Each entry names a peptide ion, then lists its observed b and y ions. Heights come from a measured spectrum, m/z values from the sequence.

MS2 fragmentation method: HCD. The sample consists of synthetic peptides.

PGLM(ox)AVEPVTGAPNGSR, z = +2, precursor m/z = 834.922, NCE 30
[155.081,10.0][b2] [175.119,4.0][y1] [268.166,17.0][b3] [319.172,1.0][y3] [415.201,21.0][b4] [486.238,28.0][b5]
[530.268,14.0][y5] [585.307,17.0][b6] [601.305,4.0][y6] [658.327,9.0][y7] [714.349,16.0][b7] [759.374,12.0][y8]
[858.443,2.0][y9] [910.470,1.0][b9] [955.496,100.0][y10] [1084.538,50.0][y11] [1183.607,20.0][y12] [1254.644,15.0][y13]

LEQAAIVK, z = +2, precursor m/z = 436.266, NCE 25
[147.113,7.0][y1] [243.134,46.0][b2] [246.181,10.0][y2] [315.203,4.0][y6++] [359.265,6.0][y3] [371.193,5.0][b3]
[379.724,2.0][y7++] [430.302,8.0][y4] [501.340,22.0][y5] [513.267,4.0][b5] [626.351,2.0][b6] [629.398,100.0][y6]
[758.441,44.0][y7]

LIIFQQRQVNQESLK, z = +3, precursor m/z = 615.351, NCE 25
[227.175,19.0][b2] [340.259,3.0][b3] [551.304,1.0][y9++] [615.333,11.0][y10++] [679.363,10.0][y11++] [718.373,2.0][y6]
[752.897,35.0][y12++] [809.439,100.0][y13++] [865.981,8.0][y14++]

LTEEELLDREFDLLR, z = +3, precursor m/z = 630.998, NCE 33
[175.119,13.0][y1] [215.139,19.0][b2] [288.203,1.0][y2] [401.287,27.0][y3] [474.767,20.0][y7++] [516.314,3.0][y4]
[532.280,8.0][y8++] [588.822,15.0][y9++] [645.364,21.0][y10++] [663.382,3.0][y5] [709.886,25.0][y11++] [774.407,43.0][y12++]
[792.425,2.0][y6] [838.928,100.0][y13++] [889.452,75.0][y14++]

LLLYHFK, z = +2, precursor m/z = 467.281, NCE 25
[147.113,6.0][y1] [227.175,35.0][b2] [294.181,6.0][y2] [340.259,3.0][b3] [431.240,9.0][y3] [594.303,25.0][y4]
[707.388,100.0][y5] [787.450,1.0][b6] [820.472,27.0][y6]

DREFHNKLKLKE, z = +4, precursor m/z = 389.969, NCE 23
[386.233,6.0][y9+++] [390.212,100.0][b9+++] [401.178,3.0][b3] [436.782,2.0][y7++] [470.605,3.0][b11+++] [505.311,1.0][y8++]

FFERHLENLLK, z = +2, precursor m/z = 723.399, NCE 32
[147.113,18.0][y1] [260.197,16.0][y2] [295.144,3.0][b2] [373.281,4.0][y3] [415.719,5.0][b6++] [424.187,1.0][b3]
[480.240,16.0][b7++] [487.324,5.0][y4] [511.809,4.0][y8++] [537.262,100.0][b8++] [593.804,45.0][b9++] [616.366,3.0][y5]
[649.864,1.0][y10++] [650.346,9.0][b10++] [717.347,7.0][b5] [729.451,1.0][y6] [830.431,8.0][b6] [866.509,2.0][y7]
[959.473,11.0][b7] [1073.516,16.0][b8] [1151.653,2.0][y9] [1186.600,13.0][b9] [1299.684,9.0][b10]

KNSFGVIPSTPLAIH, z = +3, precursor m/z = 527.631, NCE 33
[156.077,36.0][y1] [243.145,6.0][b2] [269.161,14.0][y2] [275.671,20.0][y5++] [326.195,2.0][y6++] [330.177,3.0][b3]
[340.198,14.0][y3] [418.237,38.0][y8++] [453.282,7.0][y4] [477.246,4.0][b4] [534.267,16.0][b5] [550.335,50.0][y5]
[633.336,100.0][b6] [651.382,12.0][y6] [738.414,13.0][y7] [746.420,36.0][b7] [835.467,37.0][y8]

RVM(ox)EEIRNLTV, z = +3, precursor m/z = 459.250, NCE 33
[118.086,30.0][y1] [202.110,4.0][b3++] [219.134,10.0][y2] [256.177,6.0][b2] [266.631,1.0][b4++] [403.212,8.0][b3]
[465.745,18.0][b7++] [522.766,100.0][b8++] [532.255,10.0][b4] [579.308,34.0][b9++] [602.362,3.0][y5] [629.832,17.0][b10++]
[661.297,12.0][b5] [715.446,3.0][y6] [774.381,2.0][b6]

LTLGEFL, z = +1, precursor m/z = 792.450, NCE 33
[132.102,14.0][y1] [215.139,59.0][b2] [279.170,100.0][y2] [328.223,6.0][b3] [385.245,23.0][b4] [408.213,6.0][y3]
[465.234,11.0][y4] [514.287,26.0][b5] [578.318,14.0][y5] [661.356,9.0][b6]